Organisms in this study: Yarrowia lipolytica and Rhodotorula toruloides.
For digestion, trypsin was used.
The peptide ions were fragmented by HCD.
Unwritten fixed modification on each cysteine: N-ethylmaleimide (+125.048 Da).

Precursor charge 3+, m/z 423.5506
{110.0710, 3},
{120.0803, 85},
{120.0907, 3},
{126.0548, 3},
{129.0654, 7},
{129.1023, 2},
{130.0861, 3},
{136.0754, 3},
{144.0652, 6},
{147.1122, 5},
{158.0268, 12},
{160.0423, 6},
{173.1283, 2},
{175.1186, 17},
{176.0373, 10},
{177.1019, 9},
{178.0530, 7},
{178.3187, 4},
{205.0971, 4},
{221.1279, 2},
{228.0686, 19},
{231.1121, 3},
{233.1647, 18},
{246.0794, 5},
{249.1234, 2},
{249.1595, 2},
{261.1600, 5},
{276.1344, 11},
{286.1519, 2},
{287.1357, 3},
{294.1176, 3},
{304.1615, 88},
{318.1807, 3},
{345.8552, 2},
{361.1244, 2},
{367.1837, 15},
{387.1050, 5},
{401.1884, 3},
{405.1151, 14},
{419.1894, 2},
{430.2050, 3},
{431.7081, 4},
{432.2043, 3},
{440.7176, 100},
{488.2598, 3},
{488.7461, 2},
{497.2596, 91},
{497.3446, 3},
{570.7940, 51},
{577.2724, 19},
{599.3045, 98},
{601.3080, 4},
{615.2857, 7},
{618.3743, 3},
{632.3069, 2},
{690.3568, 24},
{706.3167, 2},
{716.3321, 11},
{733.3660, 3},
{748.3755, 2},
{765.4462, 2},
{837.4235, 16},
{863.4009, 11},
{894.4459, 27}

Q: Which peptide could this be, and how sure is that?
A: AGFLFTGRDER
Chance of being right: 99%

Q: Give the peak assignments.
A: 175.1186 [y1]; 304.1615 [y2]; 419.1894 [y3]; 632.3069 [y5]; 733.3660 [y6]; 367.1837 [y6++]; 440.7176 [y7++]; 497.2596 [y8++]; 570.7940 [y9++]; 599.3045 [y10++]; 129.0654 [b2]; 276.1344 [b3]; 286.1519 [y2-H2O]; 287.1357 [y2-NH3]; 615.2857 [y5-NH3]; 716.3321 [y6-NH3]; 863.4009 [y7-NH3]; 431.7081 [y7-H2O++]; 432.2043 [y7-NH3++]; 488.7461 [y8-NH3++]; 177.1019 [int GF-CO]; 205.0971 [int GF]; 221.1279 [int FT-CO]; 231.1121 [int FT-H2O]; 233.1647 [int FL-CO]; 249.1234 [int FT]; 261.1600 [int FL]; 318.1807 [int GFL]; 430.2050 [int TGRD]; 120.0803 [imm. F]